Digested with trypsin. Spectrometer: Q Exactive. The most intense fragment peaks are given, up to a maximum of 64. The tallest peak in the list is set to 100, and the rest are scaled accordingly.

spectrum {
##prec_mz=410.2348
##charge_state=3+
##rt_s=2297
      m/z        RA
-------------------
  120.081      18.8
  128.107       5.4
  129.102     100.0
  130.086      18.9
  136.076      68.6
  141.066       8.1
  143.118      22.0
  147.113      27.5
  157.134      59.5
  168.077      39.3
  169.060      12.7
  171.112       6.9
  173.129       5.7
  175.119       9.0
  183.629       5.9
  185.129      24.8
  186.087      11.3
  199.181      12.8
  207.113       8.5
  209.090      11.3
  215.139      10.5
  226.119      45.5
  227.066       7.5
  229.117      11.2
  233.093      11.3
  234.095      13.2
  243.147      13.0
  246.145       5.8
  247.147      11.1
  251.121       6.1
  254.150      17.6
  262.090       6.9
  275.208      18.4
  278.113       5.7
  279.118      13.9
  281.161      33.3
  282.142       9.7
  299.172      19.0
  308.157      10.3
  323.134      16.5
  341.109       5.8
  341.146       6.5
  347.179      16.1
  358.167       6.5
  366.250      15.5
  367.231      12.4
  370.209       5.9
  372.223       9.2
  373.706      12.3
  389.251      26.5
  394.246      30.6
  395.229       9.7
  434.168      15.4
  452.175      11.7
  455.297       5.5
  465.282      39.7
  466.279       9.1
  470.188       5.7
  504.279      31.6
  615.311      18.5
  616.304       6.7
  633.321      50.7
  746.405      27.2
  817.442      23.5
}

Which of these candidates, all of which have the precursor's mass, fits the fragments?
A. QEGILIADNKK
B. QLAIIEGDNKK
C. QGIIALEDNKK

QGIIALEDNKK, listed as C. Match counts for b and y ions: 4 for A, 4 for B and 10 for C.

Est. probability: 99%
Identified fragments:
y1-H2O 129.102
internal IA-CO 157.134
y5 633.321
b5-H2O 465.282
b2-H2O 168.077
b3-H2O 281.161
y4 504.279
b4-H2O 394.246
y1 147.113
y6 746.405
y3 389.251
internal IA 185.129
y7 817.442
internal GI-CO 143.118
b3 299.172
y1-NH3 130.086
y5-H2O 615.311
y2 275.208
internal NK 243.147
b2-NH3 169.060
y6++ 373.706
b2 186.087
y5-H2O++ 308.157
b4-NH3 395.229
b3-NH3 282.142
y3-NH3 372.223
internal GI 171.112